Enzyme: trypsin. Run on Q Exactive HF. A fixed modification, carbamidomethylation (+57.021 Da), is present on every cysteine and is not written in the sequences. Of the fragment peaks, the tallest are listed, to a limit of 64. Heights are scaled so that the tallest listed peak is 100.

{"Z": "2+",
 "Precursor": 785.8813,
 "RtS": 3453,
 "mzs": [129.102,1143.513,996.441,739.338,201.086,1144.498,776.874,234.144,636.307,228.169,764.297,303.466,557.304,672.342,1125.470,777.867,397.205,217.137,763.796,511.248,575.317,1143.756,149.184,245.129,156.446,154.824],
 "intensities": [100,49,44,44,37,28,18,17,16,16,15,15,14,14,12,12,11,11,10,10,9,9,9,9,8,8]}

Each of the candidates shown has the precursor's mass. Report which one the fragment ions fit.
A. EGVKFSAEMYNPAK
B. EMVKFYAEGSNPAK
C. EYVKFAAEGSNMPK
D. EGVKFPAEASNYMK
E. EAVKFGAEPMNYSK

E, EAVKFGAEPMNYSK.

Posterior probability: 0.99
Peak identities: 234.144 y2, 397.205 y3, 511.248 y4, 739.338 y6, 996.441 y9, 1143.513 y10, 636.307 y11 2+, 201.086 b2, 575.317 b5, 129.102 y1-H2O, 557.304 b5-H2O, 776.874 precursor-H2O 2+, 228.169 VK internal